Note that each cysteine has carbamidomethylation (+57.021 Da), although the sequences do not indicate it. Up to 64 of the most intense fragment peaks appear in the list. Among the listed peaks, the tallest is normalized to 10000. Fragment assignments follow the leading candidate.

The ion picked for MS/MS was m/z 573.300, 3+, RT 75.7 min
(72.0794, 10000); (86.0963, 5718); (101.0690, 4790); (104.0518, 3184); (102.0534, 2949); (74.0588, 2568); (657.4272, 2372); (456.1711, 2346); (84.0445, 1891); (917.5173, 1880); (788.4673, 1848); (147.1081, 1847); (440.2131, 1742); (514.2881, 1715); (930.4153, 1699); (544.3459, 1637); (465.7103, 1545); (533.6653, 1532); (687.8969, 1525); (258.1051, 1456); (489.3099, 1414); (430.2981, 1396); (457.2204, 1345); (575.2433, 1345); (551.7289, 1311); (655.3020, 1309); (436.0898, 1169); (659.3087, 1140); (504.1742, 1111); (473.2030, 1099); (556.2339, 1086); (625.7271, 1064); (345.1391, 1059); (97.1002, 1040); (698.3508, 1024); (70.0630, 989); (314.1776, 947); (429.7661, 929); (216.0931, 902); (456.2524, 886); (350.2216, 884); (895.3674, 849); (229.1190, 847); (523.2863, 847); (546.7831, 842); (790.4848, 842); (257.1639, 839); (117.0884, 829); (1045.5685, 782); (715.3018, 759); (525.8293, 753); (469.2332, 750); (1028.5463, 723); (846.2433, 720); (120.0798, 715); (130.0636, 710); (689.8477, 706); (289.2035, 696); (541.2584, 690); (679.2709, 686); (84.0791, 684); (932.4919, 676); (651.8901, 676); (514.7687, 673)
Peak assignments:
mz,ion
72.0794,imm. V
74.0588,y1²⁺
84.0445,imm. E-H2O
84.0791,imm. K-NH3
86.0963,imm. L/I
101.0690,imm. Q
102.0534,imm. E
104.0518,imm. M
258.1051,internal-EQ
345.1391,b3
430.2981,y4
456.1711,b4-NH3
473.2030,b4
514.2881,y9-H2O²⁺
514.7687,y9-NH3²⁺
523.2863,y9²⁺
544.3459,y5
556.2339,b5-H2O
655.3020,b6-H2O
657.4272,y6
788.4673,y7
917.5173,y8
930.4153,b8
1028.5463,y9-NH3
1045.5685,y9
ID: TNEQTVQEMLNLAVK
How sure: 0.99
Elemental formula: C72H124N20O26S; Theoretical neutral mass: 1716.8716 Da; Matched intensity: 59%; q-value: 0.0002

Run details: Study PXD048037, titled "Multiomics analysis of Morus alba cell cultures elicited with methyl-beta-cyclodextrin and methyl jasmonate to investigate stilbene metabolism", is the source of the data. Organism: Morus alba. Sample conditions: material: suspension culture cells; extract: total protein, phenol extraction, tryptic digest; treatment: control (unelicited); time: 24 h. The protein sample was treated with trypsin for digestion. Precursors were fragmented using CID; instrument: 6550 iFunnel Q-TOF LC/MS.